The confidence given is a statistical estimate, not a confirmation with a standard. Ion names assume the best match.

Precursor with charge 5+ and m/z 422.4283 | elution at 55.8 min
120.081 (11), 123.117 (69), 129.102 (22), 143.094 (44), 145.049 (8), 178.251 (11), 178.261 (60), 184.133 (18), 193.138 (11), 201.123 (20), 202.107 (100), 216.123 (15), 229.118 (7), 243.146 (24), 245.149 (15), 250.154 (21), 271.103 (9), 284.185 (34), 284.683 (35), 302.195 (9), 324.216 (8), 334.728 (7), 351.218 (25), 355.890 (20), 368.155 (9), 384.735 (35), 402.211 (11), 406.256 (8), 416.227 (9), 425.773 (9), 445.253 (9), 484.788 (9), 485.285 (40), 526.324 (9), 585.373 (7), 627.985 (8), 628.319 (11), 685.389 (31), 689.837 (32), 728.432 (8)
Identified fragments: 689.837 y11++ | 120.081 imm. F | 628.319 y15+++ isotope | 271.103 y2 | 368.155 y3 | 627.985 y15+++
Sequence: IIDIFKPVRKHFDMPHD
Confidence: fairly confident
Formula: C98H150N26O24S; Calculated monoisotopic mass: 2107.1037 Da; Precursor mass error: +0.7 ppm; Share of listed intensity explained: 9%; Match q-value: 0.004; Protein match: Peptidyl-glycine alpha-amidating monooxygenase (PAM, P19021); Protein's organism: Homo sapiens

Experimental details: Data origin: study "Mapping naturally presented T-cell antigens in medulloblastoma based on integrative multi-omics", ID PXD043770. Sample from Homo sapiens. These are peptides measured without any protease digest. Instrument and fragmentation method: Orbitrap Fusion Lumos, HCD.